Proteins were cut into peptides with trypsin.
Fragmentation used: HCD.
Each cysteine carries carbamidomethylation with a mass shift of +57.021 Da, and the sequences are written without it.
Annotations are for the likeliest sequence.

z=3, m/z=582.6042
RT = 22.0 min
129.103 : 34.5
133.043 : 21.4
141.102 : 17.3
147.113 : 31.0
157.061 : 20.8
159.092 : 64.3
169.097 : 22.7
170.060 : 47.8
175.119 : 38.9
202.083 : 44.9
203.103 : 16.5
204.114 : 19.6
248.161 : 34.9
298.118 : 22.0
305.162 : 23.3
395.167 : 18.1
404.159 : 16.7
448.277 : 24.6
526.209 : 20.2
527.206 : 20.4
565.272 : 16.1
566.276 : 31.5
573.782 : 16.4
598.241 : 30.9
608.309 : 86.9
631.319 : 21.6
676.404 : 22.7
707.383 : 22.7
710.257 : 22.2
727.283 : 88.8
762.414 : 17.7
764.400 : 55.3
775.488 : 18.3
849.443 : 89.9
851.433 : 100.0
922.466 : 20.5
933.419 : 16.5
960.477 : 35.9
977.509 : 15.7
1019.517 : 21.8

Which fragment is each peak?
| m/z | ion |
|---|---|
| 851.433 | y8 |
| 727.283 | b7 |
| 608.309 | y5 |
| 764.400 | y7 |
| 202.083 | b2 |
| 248.161 | y2 |
| 129.103 | y1-H2O |
| 566.276 | y11-NH3 2+ |
| 147.113 | y1 |
| 598.241 | b6 |
| 448.277 | y4 |
| 707.383 | y6 |
| 169.097 | internal PA |
| 710.257 | b7-NH3 |
| 1019.517 | y10 |
| 133.043 | imm C(cam) |
| 922.466 | y9 |
| 527.206 | b5 |
| 395.167 | internal GHAE |
| 141.102 | internal PA-CO |
| 404.159 | b8-NH3 2+ |

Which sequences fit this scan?
SNMGHAEPASGVCSLTK, 99%

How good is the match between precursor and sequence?
By calculation the m/z is 582.6030, which means an error of +2.0 ppm.

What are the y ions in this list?
y1, y2, y4, y5, y6, y7, y8, y9 and y10.

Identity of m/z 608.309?
mz=608.309; ion=y5; description=the last 5 residues (CSLTK), charge 1+